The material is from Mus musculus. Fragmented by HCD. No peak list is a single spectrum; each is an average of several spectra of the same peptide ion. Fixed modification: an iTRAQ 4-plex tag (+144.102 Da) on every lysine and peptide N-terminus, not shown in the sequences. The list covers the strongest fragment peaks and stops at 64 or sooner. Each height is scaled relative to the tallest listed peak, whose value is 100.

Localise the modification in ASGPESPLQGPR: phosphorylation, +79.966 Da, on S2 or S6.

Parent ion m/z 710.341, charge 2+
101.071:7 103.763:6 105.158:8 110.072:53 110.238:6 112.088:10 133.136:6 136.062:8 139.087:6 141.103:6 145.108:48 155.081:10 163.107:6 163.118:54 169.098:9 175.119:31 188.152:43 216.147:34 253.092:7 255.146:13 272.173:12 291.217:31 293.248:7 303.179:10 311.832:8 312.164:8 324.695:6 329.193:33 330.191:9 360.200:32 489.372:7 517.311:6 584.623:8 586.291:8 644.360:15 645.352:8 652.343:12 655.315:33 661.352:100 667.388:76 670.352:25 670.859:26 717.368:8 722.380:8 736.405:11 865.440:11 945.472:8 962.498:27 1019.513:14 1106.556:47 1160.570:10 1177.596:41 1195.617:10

The site turns out to be S6: ASGPES(+79.97)PLQGPR. A fit to b2 at 303.179, b3 at 360.200 and b5 at 586.291 is obtained with S6 and not with S2.

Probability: 99%
Matched peaks:
* 175.119 = y1
* 272.173 = y2
* 329.193 = y3
* 667.388 = y6
* 216.147 = b1
* 303.179 = b2
* 360.200 = b3
* 586.291 = b5
* 255.146 = y2-NH3
* 312.164 = y3-NH3
* 736.405 = y7-H3PO4
* 962.498 = y9-H3PO4
* 1106.556 = y11-H3PO4
* 655.315 = b6-H3PO4
* 188.152 = a1
* 661.352 = p-H3PO4(2+)
* 155.081 = int GP
* 101.071 = Q immonium
* 112.088 = R-NH3 immonium
* 145.108 = whole tag
* 330.191 = y3 iso1